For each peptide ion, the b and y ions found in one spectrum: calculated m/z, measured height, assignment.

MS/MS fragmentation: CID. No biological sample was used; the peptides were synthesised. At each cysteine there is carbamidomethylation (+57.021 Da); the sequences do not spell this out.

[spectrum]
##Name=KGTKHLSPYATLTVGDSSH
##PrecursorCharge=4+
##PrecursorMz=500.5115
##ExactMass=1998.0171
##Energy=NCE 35
m/z (Th)  rel. int.  label
156.077  0.23  y1+
184.780  0.01  b5+++
186.124  0.01  b2+
208.137  0.01  b4++
222.475  0.01  b6+++
223.088  0.01  y4++
243.109  0.09  y2+
251.485  0.02  b7+++
251.598  0.02  y5++
283.836  0.01  b8+++
287.171  0.01  b3+
301.132  0.22  y6++
330.141  0.24  y3+
333.208  0.04  b6++
338.191  0.02  b9+++
351.656  0.24  y7++
376.724  0.09  b7++
395.552  0.03  b11+++
408.198  0.04  y8++
415.266  0.06  b4+
425.251  0.04  b8++
433.247  0.10  b12+++
445.168  0.24  y4+
466.930  0.76  b13+++
494.241  0.72  y10++
502.189  0.03  y5+
506.782  0.02  b9++
518.959  0.25  b15+++
528.927  0.03  y15+++
542.301  0.07  b10++
552.325  0.04  b5+
557.302  0.09  b16+++
571.625  0.04  y16+++
575.772  0.01  y11++
586.312  0.07  b17+++
592.825  0.24  b11++
601.258  0.33  y6+
605.307  0.02  y17+++
615.323  0.22  b18+++
624.299  0.06  y12++
624.315  0.06  y18+++
649.367  0.52  b12++
665.409  0.12  b6+
667.815  0.06  y13++
699.891  1.00  b13++
702.305  0.20  y7+
724.357  0.01  y14++
749.425  0.08  b14++
752.441  0.02  b7+
777.936  0.01  b15++
815.389  0.01  y8+
835.449  0.01  b16++
856.934  0.01  y16++
907.458  0.01  y17++
916.437  0.01  y9+
922.481  0.01  b18++
935.968  0.01  y18++
987.474  0.01  y10+
1083.595  0.01  b10+

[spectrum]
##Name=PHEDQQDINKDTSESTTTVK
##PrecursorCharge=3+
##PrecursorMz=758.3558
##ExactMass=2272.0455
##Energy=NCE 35
m/z (Th)  rel. int.  label
235.119  0.14  b2+
240.098  0.01  b4++
246.181  0.02  y2+
275.166  0.01  y5++
304.127  0.01  b5++
347.229  0.03  y3+
364.162  0.04  b3+
368.156  0.01  b6++
383.203  0.05  y7++
425.670  0.05  b7++
426.719  0.02  y8++
448.277  0.03  y4+
477.243  0.01  y9++
479.188  0.12  b4+
482.212  0.01  b8++
539.233  0.02  b9++
549.324  0.02  y5+
598.804  0.12  y11++
603.281  0.06  b10++
607.247  0.06  b5+
636.356  0.14  y6+
655.825  0.16  y12++
660.794  0.20  b11++
711.318  0.11  b12++
712.367  0.33  y13++
735.306  0.11  b6+
765.399  0.03  y7+
769.881  0.02  y14++
819.356  0.06  b14++
833.910  0.04  y15++
850.333  0.25  b7+
852.431  0.18  y8+
862.872  0.03  b15++
913.395  0.03  b16++
953.479  0.23  y9+
955.453  0.32  y17++
963.417  0.17  b8+
963.919  0.17  b17++
1019.974  1.00  y18++
1068.505  0.33  y10+
1077.460  0.11  b9+
1196.600  0.06  y11+
1205.555  0.03  b10+
1310.643  0.04  y12+
1320.582  0.01  b11+
1421.629  0.01  b12+
1423.728  0.01  y13+
1538.754  0.01  y14+
1794.872  0.01  y16+

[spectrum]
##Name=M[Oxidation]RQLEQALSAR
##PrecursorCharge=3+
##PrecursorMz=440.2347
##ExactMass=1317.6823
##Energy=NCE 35
m/z (Th)  rel. int.  label
167.098  0.01  y3++
175.119  0.05  y1+
216.605  0.01  b3++
223.640  0.07  y4++
246.156  0.15  y2+
259.158  0.17  y5++
273.147  0.07  b4++
304.144  0.03  b2+
323.188  0.41  y6++
333.188  0.87  y3+
337.668  0.77  b5++
387.709  0.12  y7++
401.697  0.93  b6++
432.202  0.14  b3+
444.251  0.01  y8++
446.272  1.00  y4+
493.758  0.52  b8++
508.280  0.02  y9++
517.309  0.82  y5+
537.274  0.21  b9++
545.286  0.19  b4+
572.793  0.02  b10++
586.331  0.01  y10++
645.368  0.52  y6+
674.329  0.31  b5+
774.410  0.03  y7+
802.388  0.06  b6+
873.425  0.07  b7+